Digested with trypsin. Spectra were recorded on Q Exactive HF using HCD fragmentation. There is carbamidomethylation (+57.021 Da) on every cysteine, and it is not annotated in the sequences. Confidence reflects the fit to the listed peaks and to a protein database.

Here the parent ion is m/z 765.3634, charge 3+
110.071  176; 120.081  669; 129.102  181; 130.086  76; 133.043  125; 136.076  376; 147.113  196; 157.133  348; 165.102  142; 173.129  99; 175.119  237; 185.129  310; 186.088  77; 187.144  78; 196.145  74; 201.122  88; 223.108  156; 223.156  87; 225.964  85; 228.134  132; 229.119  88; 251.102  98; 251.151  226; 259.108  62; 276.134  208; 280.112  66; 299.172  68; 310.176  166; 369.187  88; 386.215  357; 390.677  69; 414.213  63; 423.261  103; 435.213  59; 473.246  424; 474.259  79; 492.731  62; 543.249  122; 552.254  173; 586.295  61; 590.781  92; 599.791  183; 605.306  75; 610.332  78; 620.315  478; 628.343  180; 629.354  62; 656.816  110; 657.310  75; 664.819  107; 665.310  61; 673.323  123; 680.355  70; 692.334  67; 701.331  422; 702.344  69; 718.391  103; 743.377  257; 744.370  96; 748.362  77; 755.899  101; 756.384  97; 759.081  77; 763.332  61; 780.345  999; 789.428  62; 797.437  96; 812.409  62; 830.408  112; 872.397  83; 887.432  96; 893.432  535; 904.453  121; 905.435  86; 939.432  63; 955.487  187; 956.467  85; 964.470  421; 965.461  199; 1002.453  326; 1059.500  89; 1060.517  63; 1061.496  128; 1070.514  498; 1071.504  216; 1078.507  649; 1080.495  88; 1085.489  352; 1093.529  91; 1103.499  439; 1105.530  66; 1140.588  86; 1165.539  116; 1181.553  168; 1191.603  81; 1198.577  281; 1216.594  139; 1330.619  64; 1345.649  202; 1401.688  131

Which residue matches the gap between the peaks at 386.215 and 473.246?
They sit 87.031 apart, and that matches serine (S) (residue mass 87.032).

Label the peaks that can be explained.
- y1 +R, 175.119
- y3 +PN, 386.215
- y4 +S, 473.246
- y5 +F, 620.315
- y6 +C, 780.345
- y6++, 390.677
- y7 +L, 893.432
- y8 +A, 964.470
- y9 +N, 1078.507
- y10 +I, 1191.603
- b2 +HL, 251.151
- b3 +Y, 414.213
- b5 +TL, 628.343
- b6 +D, 743.377
- b7 +S, 830.408
- b8 +G, 887.432
- b9 +D, 1002.453
- b10 +T, 1103.499
- b10++, 552.254
- b11 +I, 1216.594
- b12 +N, 1330.619
- b13 +A, 1401.688
- b13++, 701.331
- y3-NH3, 369.187
- y6-NH3, 763.332
- y9-H2O, 1060.517
- y9-NH3, 1061.496
- y19-NH3++, 1070.514
- b5-H2O, 610.332
- b8-H2O++, 435.213
- b9-H2O++, 492.731
- b10-H2O, 1085.489
- b10-H2O++, 543.249
- b11-H2O, 1198.577
- b11-H2O++, 599.791
- b12-H2O++, 656.816
- b12-NH3++, 657.310
- b13-H2O++, 692.334
- a2, 223.156
- int AL-CO, 157.133
- int AL, 185.129
- int NA, 186.088
- int LD-CO, 201.122
- int IN, 228.134
- int LD, 229.119
- int INA, 299.172
- immonium H, 110.071
- immonium F, 120.081
- immonium C(cam), 133.043
- immonium Y, 136.076

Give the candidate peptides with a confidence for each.
* HLYTLDSGDTINALCFSPNR | 90%

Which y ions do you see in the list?
y1, y3, y4, y5, y6, y7, y8, y9 and y10.

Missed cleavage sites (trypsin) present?
It has none.

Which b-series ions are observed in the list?
b2, b3, b5, b6, b7, b8, b9, b10, b11, b12 and b13.